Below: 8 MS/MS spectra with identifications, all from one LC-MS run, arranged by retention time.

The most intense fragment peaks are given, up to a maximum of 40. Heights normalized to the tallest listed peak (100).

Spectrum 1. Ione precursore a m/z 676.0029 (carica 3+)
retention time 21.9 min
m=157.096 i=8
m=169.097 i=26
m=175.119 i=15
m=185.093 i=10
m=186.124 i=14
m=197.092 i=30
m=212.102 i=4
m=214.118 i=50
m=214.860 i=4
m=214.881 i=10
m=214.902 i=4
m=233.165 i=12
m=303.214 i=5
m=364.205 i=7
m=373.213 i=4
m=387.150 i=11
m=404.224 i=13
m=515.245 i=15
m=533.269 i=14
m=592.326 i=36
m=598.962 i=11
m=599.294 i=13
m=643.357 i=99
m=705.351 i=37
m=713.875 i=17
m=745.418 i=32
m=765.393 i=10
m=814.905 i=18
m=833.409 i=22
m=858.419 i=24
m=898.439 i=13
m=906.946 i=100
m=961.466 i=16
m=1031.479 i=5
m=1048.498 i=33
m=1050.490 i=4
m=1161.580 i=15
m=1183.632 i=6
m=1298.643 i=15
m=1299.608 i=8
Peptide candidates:
1. VNPSSDKHLSQQATETQR (prob. 99%)
Monoisotopic mass: 2024.9875 Da
Precursor error: -0.3 ppm
Source protein: Methylcytosine dioxygenase TET2 (Tet2, Q4JK59)
Species: Mus musculus
Peak annotations:
m=157.096 i=8 internal PS-28
m=169.097 i=26 none
m=175.119 i=15 y1
m=185.093 i=10 internal PS
m=186.124 i=14 a2
m=197.092 i=30 b2-17
m=212.102 i=4 internal NP
m=214.118 i=50 b2
m=214.860 i=4 none
m=214.881 i=10 none
m=214.902 i=4 none
m=233.165 i=12 none
m=303.214 i=5 none
m=364.205 i=7 none
m=373.213 i=4 none
m=387.150 i=11 internal PSSD
m=404.224 i=13 y3
m=515.245 i=15 internal PSSDK
m=533.269 i=14 y4
m=592.326 i=36 none
m=598.962 i=11 none
m=599.294 i=13 none
m=643.357 i=99 none
m=705.351 i=37 y6
m=713.875 i=17 y12^2
m=745.418 i=32 none
m=765.393 i=10 none
m=814.905 i=18 y14^2
m=833.409 i=22 y7
m=858.419 i=24 y15^2
m=898.439 i=13 y16-17^2
m=906.946 i=100 y16^2
m=961.466 i=16 y8
m=1031.479 i=5 y9-17
m=1048.498 i=33 y9
m=1050.490 i=4 none
m=1161.580 i=15 y10
m=1183.632 i=6 none
m=1298.643 i=15 y11
m=1299.608 i=8 none

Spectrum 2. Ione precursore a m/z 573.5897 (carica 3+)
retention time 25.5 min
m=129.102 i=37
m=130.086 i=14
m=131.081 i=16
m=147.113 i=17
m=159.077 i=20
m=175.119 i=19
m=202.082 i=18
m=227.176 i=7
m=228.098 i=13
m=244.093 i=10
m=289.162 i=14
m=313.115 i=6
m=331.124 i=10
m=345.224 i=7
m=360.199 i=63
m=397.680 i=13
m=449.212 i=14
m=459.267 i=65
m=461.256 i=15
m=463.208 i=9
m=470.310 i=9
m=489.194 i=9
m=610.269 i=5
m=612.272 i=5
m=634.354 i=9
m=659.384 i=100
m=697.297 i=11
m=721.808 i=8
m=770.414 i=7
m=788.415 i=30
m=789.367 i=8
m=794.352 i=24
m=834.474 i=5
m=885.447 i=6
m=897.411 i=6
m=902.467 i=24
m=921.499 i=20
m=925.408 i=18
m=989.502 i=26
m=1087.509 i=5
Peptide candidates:
1. MRHFSEHPSMSNMK (prob. 90%)
Monoisotopic mass: 1717.7487 Da
Precursor error: -0.8 ppm
Source protein: 17S U2 SnRNP complex component HTATSF1 (Htatsf1, Q8BGC0)
Species: Mus musculus
Peak annotations:
m=129.102 i=37 y1-18
m=130.086 i=14 y1-17
m=131.081 i=16 none
m=147.113 i=17 y1
m=159.077 i=20 none
m=175.119 i=19 none
m=202.082 i=18 none
m=227.176 i=7 none
m=228.098 i=13 none
m=244.093 i=10 none
m=289.162 i=14 none
m=313.115 i=6 none
m=331.124 i=10 none
m=345.224 i=7 none
m=360.199 i=63 none
m=397.680 i=13 y7^2
m=449.212 i=14 none
m=459.267 i=65 none
m=461.256 i=15 none
m=463.208 i=9 b7^2
m=470.310 i=9 none
m=489.194 i=9 none
m=610.269 i=5 y5
m=612.272 i=5 none
m=634.354 i=9 none
m=659.384 i=100 none
m=697.297 i=11 y6
m=721.808 i=8 none
m=770.414 i=7 none
m=788.415 i=30 none
m=789.367 i=8 none
m=794.352 i=24 y7
m=834.474 i=5 none
m=885.447 i=6 none
m=897.411 i=6 a7
m=902.467 i=24 none
m=921.499 i=20 none
m=925.408 i=18 b7
m=989.502 i=26 none
m=1087.509 i=5 none
Another precursor seems to contribute: ASSNESLVANR (2+, m/z 574.29): b2 159.077, y1 175.119, y2 289.162, y3 360.199, y4 459.267, b5 489.194, y6 659.384, y8 902.467, y9 989.502

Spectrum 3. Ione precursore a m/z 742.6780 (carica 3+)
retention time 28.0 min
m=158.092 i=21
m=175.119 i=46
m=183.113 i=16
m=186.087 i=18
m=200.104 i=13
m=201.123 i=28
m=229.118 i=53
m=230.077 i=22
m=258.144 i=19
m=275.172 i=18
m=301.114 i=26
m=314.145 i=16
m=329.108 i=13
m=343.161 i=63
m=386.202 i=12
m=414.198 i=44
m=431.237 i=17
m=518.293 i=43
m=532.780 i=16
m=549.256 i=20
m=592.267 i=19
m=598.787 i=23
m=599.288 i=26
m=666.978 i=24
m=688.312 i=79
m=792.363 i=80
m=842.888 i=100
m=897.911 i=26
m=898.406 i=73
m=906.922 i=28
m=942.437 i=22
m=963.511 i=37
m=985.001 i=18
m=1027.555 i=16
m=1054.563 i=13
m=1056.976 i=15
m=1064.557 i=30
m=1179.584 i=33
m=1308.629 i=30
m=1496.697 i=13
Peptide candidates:
1. LDNAQTSGMEDTSETKGSVQK (prob. 99%)
Monoisotopic mass: 2225.0118 Da
Precursor error: +0.2 ppm
Source protein: Remodeling and spacing factor 1 (Rsf1, E9PWW9)
Species: Mus musculus
Peak annotations:
m=158.092 i=21 internal NA-28
m=175.119 i=46 none
m=183.113 i=16 none
m=186.087 i=18 internal NA
m=200.104 i=13 internal AQ
m=201.123 i=28 a2
m=229.118 i=53 b2
m=230.077 i=22 internal DN
m=258.144 i=19 y2-17
m=275.172 i=18 y2
m=301.114 i=26 internal DNA
m=314.145 i=16 internal NAQ
m=329.108 i=13 none
m=343.161 i=63 b3
m=386.202 i=12 a4
m=414.198 i=44 b4
m=431.237 i=17 none
m=518.293 i=43 y5
m=532.780 i=16 y10^2
m=549.256 i=20 none
m=592.267 i=19 none
m=598.787 i=23 none
m=599.288 i=26 none
m=666.978 i=24 none
m=688.312 i=79 none
m=792.363 i=80 y15^2
m=842.888 i=100 y16^2
m=897.911 i=26 y17-18^2
m=898.406 i=73 y17-17^2
m=906.922 i=28 y17^2
m=942.437 i=22 y18^2
m=963.511 i=37 y9
m=985.001 i=18 none
m=1027.555 i=16 none
m=1054.563 i=13 none
m=1056.976 i=15 y20^2
m=1064.557 i=30 y10
m=1179.584 i=33 y11
m=1308.629 i=30 y12
m=1496.697 i=13 y14

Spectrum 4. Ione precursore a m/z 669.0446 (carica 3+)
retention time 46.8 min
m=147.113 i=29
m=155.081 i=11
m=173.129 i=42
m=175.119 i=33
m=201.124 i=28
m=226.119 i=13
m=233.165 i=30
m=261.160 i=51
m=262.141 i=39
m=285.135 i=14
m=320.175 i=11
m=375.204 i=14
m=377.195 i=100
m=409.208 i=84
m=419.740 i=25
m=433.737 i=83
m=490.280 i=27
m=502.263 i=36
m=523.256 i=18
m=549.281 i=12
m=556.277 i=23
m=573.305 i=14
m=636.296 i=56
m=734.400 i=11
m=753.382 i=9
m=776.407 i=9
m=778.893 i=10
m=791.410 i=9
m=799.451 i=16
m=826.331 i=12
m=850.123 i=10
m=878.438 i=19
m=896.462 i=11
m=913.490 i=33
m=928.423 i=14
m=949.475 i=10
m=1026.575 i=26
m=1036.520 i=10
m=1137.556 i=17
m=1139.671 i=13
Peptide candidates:
1. IRMTHNLLLNYGLYRK (prob. 99%)
Monoisotopic mass: 2004.1091 Da
Precursor error: +1.4 ppm
Peak annotations:
m=147.113 i=29 y1
m=155.081 i=11 none
m=173.129 i=42 none
m=175.119 i=33 none
m=201.124 i=28 b3^2
m=226.119 i=13 none
m=233.165 i=30 none
m=261.160 i=51 none
m=262.141 i=39 none
m=285.135 i=14 none
m=320.175 i=11 b5^2
m=375.204 i=14 none
m=377.195 i=100 b6^2
m=409.208 i=84 none
m=419.740 i=25 none
m=433.737 i=83 b7^2
m=490.280 i=27 b8^2
m=502.263 i=36 none
m=523.256 i=18 none
m=549.281 i=12 none
m=556.277 i=23 none
m=573.305 i=14 none
m=636.296 i=56 none
m=734.400 i=11 none
m=753.382 i=9 b6
m=776.407 i=9 none
m=778.893 i=10 none
m=791.410 i=9 none
m=799.451 i=16 y6
m=826.331 i=12 none
m=850.123 i=10 none
m=878.438 i=19 none
m=896.462 i=11 y7-17
m=913.490 i=33 y7
m=928.423 i=14 none
m=949.475 i=10 none
m=1026.575 i=26 y8
m=1036.520 i=10 none
m=1137.556 i=17 none
m=1139.671 i=13 y9

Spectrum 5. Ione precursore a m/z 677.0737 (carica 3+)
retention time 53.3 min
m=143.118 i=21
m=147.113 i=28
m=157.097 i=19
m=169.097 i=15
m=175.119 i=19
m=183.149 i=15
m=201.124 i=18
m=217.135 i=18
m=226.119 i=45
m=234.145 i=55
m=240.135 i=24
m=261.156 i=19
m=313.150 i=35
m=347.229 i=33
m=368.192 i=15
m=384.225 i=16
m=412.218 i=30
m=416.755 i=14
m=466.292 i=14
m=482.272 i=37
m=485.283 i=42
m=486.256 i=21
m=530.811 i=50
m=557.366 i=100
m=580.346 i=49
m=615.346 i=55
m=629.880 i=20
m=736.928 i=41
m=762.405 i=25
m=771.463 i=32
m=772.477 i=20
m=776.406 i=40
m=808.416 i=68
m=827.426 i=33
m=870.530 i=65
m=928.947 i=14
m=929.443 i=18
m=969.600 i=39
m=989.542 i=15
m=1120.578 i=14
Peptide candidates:
1. LDKEKLPVHVVVDPILSK (prob. 90%)
Monoisotopic mass: 2028.1983 Da
Precursor error: +0.5 ppm
Source protein: DNA repair and recombination protein RAD54-like (Rad54l, P70270)
Species: Mus musculus
Peak annotations:
m=143.118 i=21 none
m=147.113 i=28 y1
m=157.097 i=19 none
m=169.097 i=15 none
m=175.119 i=19 none
m=183.149 i=15 none
m=201.124 i=18 a2
m=217.135 i=18 none
m=226.119 i=45 none
m=234.145 i=55 y2
m=240.135 i=24 none
m=261.156 i=19 none
m=313.150 i=35 none
m=347.229 i=33 y3
m=368.192 i=15 none
m=384.225 i=16 none
m=412.218 i=30 none
m=416.755 i=14 none
m=466.292 i=14 none
m=482.272 i=37 none
m=485.283 i=42 none
m=486.256 i=21 b4
m=530.811 i=50 b9^2
m=557.366 i=100 y5
m=580.346 i=49 b10^2
m=615.346 i=55 none
m=629.880 i=20 b11^2
m=736.928 i=41 b13^2
m=762.405 i=25 none
m=771.463 i=32 y7
m=772.477 i=20 y14^2
m=776.406 i=40 none
m=808.416 i=68 none
m=827.426 i=33 none
m=870.530 i=65 y8
m=928.947 i=14 none
m=929.443 i=18 none
m=969.600 i=39 y9
m=989.542 i=15 none
m=1120.578 i=14 none
Another precursor seems to contribute: SPQVPAAQQMLNFPEKNK (3+, m/z 676.35): y2 261.156, b3 313.150, b4 412.218, y5 615.346, y8 989.542, y9 1120.578

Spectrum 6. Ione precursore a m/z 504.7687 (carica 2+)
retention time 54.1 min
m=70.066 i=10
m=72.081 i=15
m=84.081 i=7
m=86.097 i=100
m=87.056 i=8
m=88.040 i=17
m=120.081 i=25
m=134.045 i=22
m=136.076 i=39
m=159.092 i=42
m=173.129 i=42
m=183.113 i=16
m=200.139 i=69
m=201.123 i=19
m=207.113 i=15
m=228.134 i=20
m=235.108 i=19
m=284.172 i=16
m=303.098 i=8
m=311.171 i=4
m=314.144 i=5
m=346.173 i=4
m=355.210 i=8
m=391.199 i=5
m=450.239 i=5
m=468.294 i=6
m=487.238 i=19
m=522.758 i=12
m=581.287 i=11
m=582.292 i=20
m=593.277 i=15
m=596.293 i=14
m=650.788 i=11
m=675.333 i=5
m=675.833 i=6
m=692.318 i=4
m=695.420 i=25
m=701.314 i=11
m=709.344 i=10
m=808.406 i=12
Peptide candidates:
1. SIVQMFQR (prob. 99%)
Monoisotopic mass: 1007.5222 Da
Precursor error: +0.6 ppm
Source protein: E3 ubiquitin-protein ligase RNF168 (Rnf168, Q80XJ2)
Species: Mus musculus
Peak annotations:
m=70.066 i=10 none
m=72.081 i=15 V immonium
m=84.081 i=7 none
m=86.097 i=100 L/I immonium
m=87.056 i=8 none
m=88.040 i=17 none
m=120.081 i=25 F immonium
m=134.045 i=22 none
m=136.076 i=39 none
m=159.092 i=42 none
m=173.129 i=42 a2
m=183.113 i=16 b2-18
m=200.139 i=69 none
m=201.123 i=19 b2
m=207.113 i=15 none
m=228.134 i=20 none
m=235.108 i=19 none
m=284.172 i=16 none
m=303.098 i=8 none
m=311.171 i=4 none
m=314.144 i=5 none
m=346.173 i=4 none
m=355.210 i=8 none
m=391.199 i=5 none
m=450.239 i=5 y3
m=468.294 i=6 none
m=487.238 i=19 none
m=522.758 i=12 none
m=581.287 i=11 y4
m=582.292 i=20 none
m=593.277 i=15 none
m=596.293 i=14 none
m=650.788 i=11 none
m=675.333 i=5 none
m=675.833 i=6 none
m=692.318 i=4 y5-17
m=695.420 i=25 none
m=701.314 i=11 none
m=709.344 i=10 y5
m=808.406 i=12 y6
Another precursor seems to contribute: NLYAANGIGAVLAHK (3+, m/z 504.62): b2 228.134, y2 284.172, y3 355.210, b3 391.199, y4 468.294, y7 695.420

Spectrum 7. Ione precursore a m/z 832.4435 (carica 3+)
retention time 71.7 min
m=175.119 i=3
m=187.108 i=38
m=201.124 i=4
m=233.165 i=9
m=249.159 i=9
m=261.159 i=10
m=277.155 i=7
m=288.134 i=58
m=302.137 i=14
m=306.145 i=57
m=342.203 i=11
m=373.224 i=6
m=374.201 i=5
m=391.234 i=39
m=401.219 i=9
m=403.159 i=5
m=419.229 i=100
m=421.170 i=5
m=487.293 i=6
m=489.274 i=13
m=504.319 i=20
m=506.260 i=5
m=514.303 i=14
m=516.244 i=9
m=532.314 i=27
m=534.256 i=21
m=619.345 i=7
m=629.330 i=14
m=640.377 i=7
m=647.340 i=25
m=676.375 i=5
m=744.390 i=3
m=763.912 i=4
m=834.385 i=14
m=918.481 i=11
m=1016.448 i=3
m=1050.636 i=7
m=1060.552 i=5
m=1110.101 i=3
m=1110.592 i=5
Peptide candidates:
1. IYVGNLPPDIRTKDIEDVFYK (prob. 90%)
Monoisotopic mass: 2494.3108 Da
Precursor error: -0.8 ppm
Source protein: Serine/arginine-rich splicing factor 1 (Srsf1, Q6PDM2)
Species: Mus musculus
Peak annotations:
m=175.119 i=3 none
m=187.108 i=38 none
m=201.124 i=4 none
m=233.165 i=9 none
m=249.159 i=9 a2
m=261.159 i=10 none
m=277.155 i=7 b2
m=288.134 i=58 none
m=302.137 i=14 none
m=306.145 i=57 none
m=342.203 i=11 none
m=373.224 i=6 none
m=374.201 i=5 none
m=391.234 i=39 none
m=401.219 i=9 none
m=403.159 i=5 none
m=419.229 i=100 none
m=421.170 i=5 none
m=487.293 i=6 none
m=489.274 i=13 none
m=504.319 i=20 none
m=506.260 i=5 none
m=514.303 i=14 none
m=516.244 i=9 none
m=532.314 i=27 none
m=534.256 i=21 none
m=619.345 i=7 none
m=629.330 i=14 y10^2
m=640.377 i=7 none
m=647.340 i=25 none
m=676.375 i=5 none
m=744.390 i=3 none
m=763.912 i=4 y12^2
m=834.385 i=14 none
m=918.481 i=11 y15^2
m=1016.448 i=3 none
m=1050.636 i=7 none
m=1060.552 i=5 y18^2
m=1110.101 i=3 y19^2
m=1110.592 i=5 none

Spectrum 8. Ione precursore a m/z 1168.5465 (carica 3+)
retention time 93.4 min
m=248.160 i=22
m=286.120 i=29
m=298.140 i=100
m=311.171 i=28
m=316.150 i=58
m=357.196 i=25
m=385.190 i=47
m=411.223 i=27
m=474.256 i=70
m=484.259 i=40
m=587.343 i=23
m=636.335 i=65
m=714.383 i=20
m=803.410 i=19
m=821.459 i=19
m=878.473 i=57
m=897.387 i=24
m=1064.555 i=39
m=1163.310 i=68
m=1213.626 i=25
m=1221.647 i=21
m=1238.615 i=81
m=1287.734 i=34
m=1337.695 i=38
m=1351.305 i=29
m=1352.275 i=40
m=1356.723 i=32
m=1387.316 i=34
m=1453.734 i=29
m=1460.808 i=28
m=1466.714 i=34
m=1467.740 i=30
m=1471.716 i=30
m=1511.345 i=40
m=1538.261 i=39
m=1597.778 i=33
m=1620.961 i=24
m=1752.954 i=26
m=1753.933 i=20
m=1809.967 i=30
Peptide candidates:
1. LMDTYYLMKEDFENIMEVSSWGGKPSAFSK (prob. 90%)
Monoisotopic mass: 3502.6135 Da
Precursor error: +1.2 ppm
Source protein: Replication factor C subunit 1 (Rfc1, P35601)
Species: Mus musculus
Peak annotations:
m=248.160 i=22 none
m=286.120 i=29 none
m=298.140 i=100 internal EVS-18
m=311.171 i=28 none
m=316.150 i=58 internal EVS
m=357.196 i=25 none
m=385.190 i=47 none
m=411.223 i=27 y8^2
m=474.256 i=70 none
m=484.259 i=40 none
m=587.343 i=23 none
m=636.335 i=65 y6
m=714.383 i=20 none
m=803.410 i=19 none
m=821.459 i=19 y8
m=878.473 i=57 y9
m=897.387 i=24 b14^2
m=1064.555 i=39 y10
m=1163.310 i=68 none
m=1213.626 i=25 none
m=1221.647 i=21 none
m=1238.615 i=81 y12
m=1287.734 i=34 none
m=1337.695 i=38 y13
m=1351.305 i=29 none
m=1352.275 i=40 none
m=1356.723 i=32 none
m=1387.316 i=34 none
m=1453.734 i=29 none
m=1460.808 i=28 none
m=1466.714 i=34 y14
m=1467.740 i=30 none
m=1471.716 i=30 none
m=1511.345 i=40 none
m=1538.261 i=39 none
m=1597.778 i=33 y15
m=1620.961 i=24 none
m=1752.954 i=26 none
m=1753.933 i=20 none
m=1809.967 i=30 none

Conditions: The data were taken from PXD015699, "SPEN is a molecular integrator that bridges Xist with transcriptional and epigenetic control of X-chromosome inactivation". The analysed material came from Mus musculus. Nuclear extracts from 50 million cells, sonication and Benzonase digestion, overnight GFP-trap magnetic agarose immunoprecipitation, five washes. Experimental condition: material: nuclear extract; extract: GFP-trap immunoprecipitate. Protein cleavage by trypsin. Instrument and fragmentation method: Q Exactive HF-X, HCD.